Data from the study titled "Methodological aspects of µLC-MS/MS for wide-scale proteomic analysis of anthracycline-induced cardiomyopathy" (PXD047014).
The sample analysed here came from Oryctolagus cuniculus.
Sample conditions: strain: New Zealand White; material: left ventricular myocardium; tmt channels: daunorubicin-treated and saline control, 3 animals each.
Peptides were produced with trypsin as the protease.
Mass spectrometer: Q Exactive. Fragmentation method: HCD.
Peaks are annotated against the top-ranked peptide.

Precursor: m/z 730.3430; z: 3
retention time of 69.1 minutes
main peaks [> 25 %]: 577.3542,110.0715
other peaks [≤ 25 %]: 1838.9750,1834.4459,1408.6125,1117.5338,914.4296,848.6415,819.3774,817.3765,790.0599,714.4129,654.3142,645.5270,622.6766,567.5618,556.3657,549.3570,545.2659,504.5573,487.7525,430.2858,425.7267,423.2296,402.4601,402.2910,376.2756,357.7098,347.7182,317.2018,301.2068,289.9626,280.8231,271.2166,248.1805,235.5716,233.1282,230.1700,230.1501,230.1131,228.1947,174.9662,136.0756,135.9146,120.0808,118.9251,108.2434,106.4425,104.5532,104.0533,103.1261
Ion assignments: [(110.07, "imm(H)"), (577.35, "b3"), (230.17, "cleaved tag"), (430.29, "b2"), (357.71, "b4²⁺"), (914.43, "y5"), (545.27, "b7²⁺"), (714.41, "b4"), (654.31, "y3"), (376.28, "y1"), (817.38, "y4"), (487.75, "b6²⁺"), (317.20, "b1"), (423.23, "b5²⁺"), (120.08, "imm(F)"), (104.05, "imm(M)"), (402.29, "a2"), (136.08, "imm(Y)"), (549.36, "a3")]
Top hit: [TMT6plex]-SLFHMEDGEPYC[Methylthio]EK[TMT6plex], very strong, 99%
Share of listed intensity explained: 68%
Backbone bonds with an ion: 11 of 13
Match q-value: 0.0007
Protein match: LIM domain binding 3 (LDB3, A0A5F9D453)
Organism: Oryctolagus cuniculus